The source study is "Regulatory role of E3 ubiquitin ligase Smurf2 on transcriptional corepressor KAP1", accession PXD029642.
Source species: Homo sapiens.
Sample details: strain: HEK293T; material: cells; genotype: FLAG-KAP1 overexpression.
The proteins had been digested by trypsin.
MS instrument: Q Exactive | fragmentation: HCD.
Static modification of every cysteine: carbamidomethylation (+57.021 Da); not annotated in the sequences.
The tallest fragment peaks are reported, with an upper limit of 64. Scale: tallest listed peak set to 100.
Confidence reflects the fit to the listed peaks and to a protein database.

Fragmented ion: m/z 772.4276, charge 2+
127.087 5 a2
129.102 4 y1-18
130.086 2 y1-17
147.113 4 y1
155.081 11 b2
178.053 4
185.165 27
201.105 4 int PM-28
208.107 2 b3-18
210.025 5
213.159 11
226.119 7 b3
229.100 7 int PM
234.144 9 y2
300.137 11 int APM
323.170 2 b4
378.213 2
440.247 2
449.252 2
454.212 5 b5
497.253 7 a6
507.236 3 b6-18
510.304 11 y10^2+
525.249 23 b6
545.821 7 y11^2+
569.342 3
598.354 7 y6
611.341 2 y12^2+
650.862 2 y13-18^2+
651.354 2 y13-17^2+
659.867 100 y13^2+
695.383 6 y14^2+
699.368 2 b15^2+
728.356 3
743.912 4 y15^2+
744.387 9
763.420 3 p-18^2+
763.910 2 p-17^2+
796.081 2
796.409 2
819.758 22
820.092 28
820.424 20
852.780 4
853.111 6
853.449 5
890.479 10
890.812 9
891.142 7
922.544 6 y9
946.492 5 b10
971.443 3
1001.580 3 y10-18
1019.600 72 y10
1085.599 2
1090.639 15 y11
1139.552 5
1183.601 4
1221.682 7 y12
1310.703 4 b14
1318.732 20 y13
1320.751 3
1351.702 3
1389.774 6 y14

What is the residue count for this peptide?
The peptide has 16 residues.

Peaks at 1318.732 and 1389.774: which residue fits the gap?
gap=71.042; residue=alanine (A); residue mass=71.037

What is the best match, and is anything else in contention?
GPAPMAPPRAPGPLSK
Reliability: 99%